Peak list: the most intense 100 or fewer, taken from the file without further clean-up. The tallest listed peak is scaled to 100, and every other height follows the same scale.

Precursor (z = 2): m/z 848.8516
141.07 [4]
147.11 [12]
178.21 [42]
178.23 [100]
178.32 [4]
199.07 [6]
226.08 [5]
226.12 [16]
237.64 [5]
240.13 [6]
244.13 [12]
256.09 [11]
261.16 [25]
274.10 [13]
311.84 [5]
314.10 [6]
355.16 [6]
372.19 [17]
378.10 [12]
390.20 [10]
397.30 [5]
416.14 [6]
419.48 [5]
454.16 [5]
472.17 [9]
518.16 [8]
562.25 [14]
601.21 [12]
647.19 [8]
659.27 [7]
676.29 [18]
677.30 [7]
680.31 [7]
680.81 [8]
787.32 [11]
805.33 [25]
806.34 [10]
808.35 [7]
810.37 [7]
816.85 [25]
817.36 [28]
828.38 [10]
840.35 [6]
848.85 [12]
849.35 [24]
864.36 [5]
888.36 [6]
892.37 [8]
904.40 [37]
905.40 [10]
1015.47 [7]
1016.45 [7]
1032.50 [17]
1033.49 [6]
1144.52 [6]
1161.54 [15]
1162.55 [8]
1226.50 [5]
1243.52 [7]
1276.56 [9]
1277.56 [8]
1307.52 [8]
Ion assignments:
mz,ion
147.11,y1 +K
261.16,y2 +N
390.20,y3 +E
562.25,y5 +GD
676.29,y6 +N
805.33,y7 +E
904.40,y8 +V
1032.50,y9 +K
1161.54,y10 +E
1276.56,y11 +D
274.10,b3 +GTD
892.37,b8
1307.52,b12
244.13,y2-17
372.19,y3-18
659.27,y6-17
787.32,y7-18
1015.47,y9-17
1144.52,y10-17
141.07,b2-18
256.09,b3-18
472.17,b5-64
518.16,b5-18
601.21,b6-64
647.19,b6-18
828.38,b8-64
816.85,p-64^2
848.85,p^2
378.10,internal-DM(+15.99)D
416.14,internal-ENGD
677.30,y6 M+1
806.34,y7 M+1
817.36,p-64^2 M+1
849.35,p^2 M+1
905.40,y8 M+1
1033.49,y9 M+1
1162.55,y10 M+1
1277.56,y11 M+1
Call: GTDM(+15.99)DEKVENGDENK - 99%
Elemental formula: C65H105N19O32S
Calculated mass: 1695.6894 Da
Mass error: -0.4 ppm
Matched intensity: 63%
Cleavages seen: 11 of 14
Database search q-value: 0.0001
Neutral mass: 1695.689 Da
Order not fixed by the main ion series: G1-D3, G11-D12

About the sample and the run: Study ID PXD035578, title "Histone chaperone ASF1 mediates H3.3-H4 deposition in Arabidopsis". Sampled organism(s): Arabidopsis thaliana. Recorded for this sample: strain: Col-0; method: IP-MS, 140 min gradient, Orbitrap. The enzyme used for digestion was trypsin. Fragmented by HCD.